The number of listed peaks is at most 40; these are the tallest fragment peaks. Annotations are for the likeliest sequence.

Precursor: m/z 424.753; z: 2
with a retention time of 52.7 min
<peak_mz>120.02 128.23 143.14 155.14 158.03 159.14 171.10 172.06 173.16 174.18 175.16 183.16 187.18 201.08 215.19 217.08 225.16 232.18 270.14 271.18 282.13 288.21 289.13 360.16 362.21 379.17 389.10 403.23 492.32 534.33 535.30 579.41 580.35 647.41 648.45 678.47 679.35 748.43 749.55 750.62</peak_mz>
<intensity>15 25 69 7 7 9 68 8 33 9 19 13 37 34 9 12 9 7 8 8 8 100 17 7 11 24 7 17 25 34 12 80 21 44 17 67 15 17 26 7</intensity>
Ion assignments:
120.02,imm. F
143.14,a2
158.03,y1-NH3
171.10,b2
175.16,y1
215.19,y2-NH3
232.18,y2
270.14,b3
362.21,y3-NH3
379.17,y3
492.32,y4
579.41,y5
580.35,y5 iso1
678.47,y6
679.35,y6 iso1
749.55,y7
750.62,y7 iso1
Peptide: VAVSIFGR (almost certain)
Monoisotopic mass: 847.4916 Da
Intensity explained: 50%
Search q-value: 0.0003

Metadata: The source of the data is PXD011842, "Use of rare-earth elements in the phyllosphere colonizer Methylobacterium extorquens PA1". Organism: Methylorubrum extorquens PA1. Experimental condition: strain: PA1; material: bacterial cells. The digesting enzyme was trypsin. The spectra come from Orbitrap Fusion, and fragmentation was by HCD. Fragment masses are of low resolution, good to about 0.5 m/z.